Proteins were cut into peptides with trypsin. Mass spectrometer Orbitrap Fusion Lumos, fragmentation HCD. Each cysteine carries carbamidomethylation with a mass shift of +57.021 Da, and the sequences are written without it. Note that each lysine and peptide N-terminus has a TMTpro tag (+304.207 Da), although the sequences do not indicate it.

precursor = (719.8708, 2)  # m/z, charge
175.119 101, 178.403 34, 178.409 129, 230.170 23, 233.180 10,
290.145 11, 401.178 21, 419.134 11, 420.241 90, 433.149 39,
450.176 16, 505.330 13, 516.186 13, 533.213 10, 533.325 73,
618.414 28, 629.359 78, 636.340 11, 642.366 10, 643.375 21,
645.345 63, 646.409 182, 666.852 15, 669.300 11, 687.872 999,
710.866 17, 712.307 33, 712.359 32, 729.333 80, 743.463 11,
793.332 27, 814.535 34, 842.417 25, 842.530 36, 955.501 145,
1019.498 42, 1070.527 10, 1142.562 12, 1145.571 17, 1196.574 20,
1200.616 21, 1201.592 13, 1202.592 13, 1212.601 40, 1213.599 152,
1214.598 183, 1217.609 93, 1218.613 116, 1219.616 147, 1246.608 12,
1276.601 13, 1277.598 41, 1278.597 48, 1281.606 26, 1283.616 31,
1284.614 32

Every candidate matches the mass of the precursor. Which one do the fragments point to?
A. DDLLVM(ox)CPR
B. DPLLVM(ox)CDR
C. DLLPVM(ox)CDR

Option C.

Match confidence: near certain, 99%
Matched peaks: 175.119: y_1 | 290.145: y_2 | 420.241: b_1 | 433.149: y_3-NH3 | 450.176: y_3 | 505.330: a_2 | 533.213: y_4-CH4SO | 533.325: b_2 | 618.414: a_3 | 646.409: b_3 | 687.872: p-CH4SO++ | 710.866: p-H2O++ | 729.333: y_6-CH4SO | 743.463: b_4 | 793.332: y_6 | 814.535: a_5 | 842.417: y_7-CH4SO | 842.530: b_5 | 955.501: y_8-CH4SO | 1019.498: y_8 | 1200.616: b_8-CH4SO | 1246.608: b_8-H2O